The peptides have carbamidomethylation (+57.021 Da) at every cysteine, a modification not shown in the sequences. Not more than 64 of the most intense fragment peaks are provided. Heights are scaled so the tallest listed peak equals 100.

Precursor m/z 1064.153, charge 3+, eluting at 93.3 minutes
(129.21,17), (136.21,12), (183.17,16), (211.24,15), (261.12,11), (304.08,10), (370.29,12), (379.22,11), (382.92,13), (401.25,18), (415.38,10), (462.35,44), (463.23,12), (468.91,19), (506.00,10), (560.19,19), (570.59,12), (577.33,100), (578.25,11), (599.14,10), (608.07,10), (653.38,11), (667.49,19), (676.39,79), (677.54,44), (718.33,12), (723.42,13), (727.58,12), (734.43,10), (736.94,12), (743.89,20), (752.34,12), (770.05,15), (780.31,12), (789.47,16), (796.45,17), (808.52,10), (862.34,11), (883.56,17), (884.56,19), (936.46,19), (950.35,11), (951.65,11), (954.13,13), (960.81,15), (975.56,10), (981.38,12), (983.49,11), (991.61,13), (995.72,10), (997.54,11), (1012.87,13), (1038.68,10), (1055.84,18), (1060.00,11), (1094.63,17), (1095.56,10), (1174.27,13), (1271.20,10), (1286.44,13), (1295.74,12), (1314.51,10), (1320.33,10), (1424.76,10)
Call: DIKEQDVYMGDMPLMTDNGTFIVN(+0.98)GTER
Est. probability: 0.85
Could also be: none found
Calculated mass: 3189.4305 Da | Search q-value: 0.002 | Protein: DNA-directed RNA polymerase subunit beta (rpoB, A9W8N8)
Matched peaks:
136.21  immonium Y
211.24  b2-H2O+
304.08  y2+
462.35  y4+
463.23  y4+ M+1
468.91  y8++
577.33  y5+
578.25  y5+ M+1
676.39  y6+
677.54  y6+ M+1
789.47  y7+
883.56  y16++
936.46  y8+
991.61  b8+
997.54  y18-H2O++
1094.63  y10+
1095.56  y10+ M+1
1424.76  y13+

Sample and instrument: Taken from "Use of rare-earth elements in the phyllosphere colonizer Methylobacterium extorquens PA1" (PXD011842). The analysed material came from Methylorubrum extorquens PA1. Experimental condition: strain: PA1; material: bacterial cells. Proteolysis: trypsin. Instrument: Orbitrap Fusion, HCD. Fragment tolerance: 0.5 m/z.